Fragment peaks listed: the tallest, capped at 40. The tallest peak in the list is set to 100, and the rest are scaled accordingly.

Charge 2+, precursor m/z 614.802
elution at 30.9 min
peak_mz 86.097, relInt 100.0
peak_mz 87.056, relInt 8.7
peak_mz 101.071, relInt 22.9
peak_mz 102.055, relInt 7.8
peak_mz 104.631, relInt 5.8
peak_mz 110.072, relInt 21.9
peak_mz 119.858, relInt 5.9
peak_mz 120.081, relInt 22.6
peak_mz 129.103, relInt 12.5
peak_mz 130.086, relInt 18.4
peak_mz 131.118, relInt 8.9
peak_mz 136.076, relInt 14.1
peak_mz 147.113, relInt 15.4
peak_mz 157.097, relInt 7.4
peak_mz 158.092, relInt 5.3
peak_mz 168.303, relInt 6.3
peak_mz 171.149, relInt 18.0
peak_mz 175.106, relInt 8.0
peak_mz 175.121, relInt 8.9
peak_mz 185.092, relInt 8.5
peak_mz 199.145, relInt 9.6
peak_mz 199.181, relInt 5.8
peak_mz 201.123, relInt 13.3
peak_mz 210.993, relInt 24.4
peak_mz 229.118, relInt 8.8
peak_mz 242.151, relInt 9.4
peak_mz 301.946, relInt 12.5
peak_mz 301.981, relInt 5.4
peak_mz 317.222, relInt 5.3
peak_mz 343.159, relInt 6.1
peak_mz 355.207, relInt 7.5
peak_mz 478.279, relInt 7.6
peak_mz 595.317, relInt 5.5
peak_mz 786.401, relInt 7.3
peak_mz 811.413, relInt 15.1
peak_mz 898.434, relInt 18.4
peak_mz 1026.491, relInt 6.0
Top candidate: TTQSGFEGFVR
Conf.: 99%
Modifications: none; Molecular formula: C54H81N15O18; Monoisotopic mass: 1227.5884 Da; Bonds covered: 5 of 10; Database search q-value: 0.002; Protein match: Uricase (LOC123444818, A2SXS0); Neutral mass: 1227.589 Da
Assigned peaks: 101.071 = Q immonium, 120.081 = F immonium, 898.434 = y8, 811.413 = y7, 175.121 = y1, 185.092 = b2-H2O, 175.106 = a2, 102.055 = E immonium, 478.279 = y4, 1026.491 = y9, 158.092 = y1-NH3

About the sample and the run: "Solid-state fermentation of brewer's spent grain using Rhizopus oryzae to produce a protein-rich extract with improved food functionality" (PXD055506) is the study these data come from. Species listed for the study: Hordeum vulgare and Rhizopus arrhizus. Brewer's spent grain, a brewing side stream, was fermented in solid state with the edible fungus Rhizopus oryzae to make a protein-rich extract for food use. Proteomics characterised the protein composition of raw and fermented spent grain and of protein extracts made from fermented and non-fermented grain, including different fermentation times. Recorded for this sample: treatment: solid-state fermentation with Rhizopus oryzae. The peptides result from digestion with trypsin. Spectra were acquired by HCD fragmentation; the instrument was Q Exactive HF.